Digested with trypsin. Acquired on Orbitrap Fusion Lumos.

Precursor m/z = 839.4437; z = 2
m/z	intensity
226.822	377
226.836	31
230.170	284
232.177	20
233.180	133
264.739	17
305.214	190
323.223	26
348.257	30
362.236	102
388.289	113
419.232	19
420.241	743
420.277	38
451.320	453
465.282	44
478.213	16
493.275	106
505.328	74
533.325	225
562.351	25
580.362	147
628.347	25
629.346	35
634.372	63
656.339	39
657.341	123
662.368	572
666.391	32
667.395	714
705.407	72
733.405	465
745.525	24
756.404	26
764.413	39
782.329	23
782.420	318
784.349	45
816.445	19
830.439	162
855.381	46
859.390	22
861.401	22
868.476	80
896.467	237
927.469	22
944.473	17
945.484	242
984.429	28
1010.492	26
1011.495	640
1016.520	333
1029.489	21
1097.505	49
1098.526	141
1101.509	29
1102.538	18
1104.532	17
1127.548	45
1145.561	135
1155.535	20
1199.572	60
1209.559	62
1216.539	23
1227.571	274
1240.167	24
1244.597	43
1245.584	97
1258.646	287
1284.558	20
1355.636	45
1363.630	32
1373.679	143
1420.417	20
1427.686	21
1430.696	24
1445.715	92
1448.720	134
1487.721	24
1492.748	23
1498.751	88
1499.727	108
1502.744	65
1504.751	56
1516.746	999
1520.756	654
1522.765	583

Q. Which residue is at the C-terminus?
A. K = lysine.

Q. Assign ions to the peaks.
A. 451.320 [y1 +K[+304.2071]] | 580.362 [y2 +E] | 667.395 [y3 +S] | 782.420 [y4 +D] | 945.484 [y5 +Y] | 1016.520 [y6 +A] | 1145.561 [y7 +E] | 1258.646 [y8 +I] | 420.241 [b1 +[+304.2071]-D] | 533.325 [b2 +I] | 662.368 [b3 +E] | 733.405 [b4 +A] | 896.467 [b5 +Y] | 1011.495 [b6 +D] | 1098.526 [b7 +S] | 1227.571 [b8 +E] | 562.351 [y2-H2O] | 764.413 [y4-H2O] | 927.469 [y5-H2O] | 1127.548 [y7-H2O] | 1209.559 [b8-H2O] | 505.328 [a2] | 634.372 [a3] | 705.407 [a4] | 868.476 [a5] | 1199.572 [a8] | 830.439 [precursor-H2O(2+)] | 305.214 [cleaved tag]

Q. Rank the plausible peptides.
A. [+304.2071]-DIEAYDSEK[+304.2071] - confident

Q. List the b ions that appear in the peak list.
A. b1, b2, b3, b4, b5, b6, b7 and b8.

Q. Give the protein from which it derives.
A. Protease (Bd1077, Q6MNZ5), residues 213 to 221.

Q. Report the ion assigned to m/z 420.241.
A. Identity of m/z 420.241: b1 - the first residue (D), charge 1+.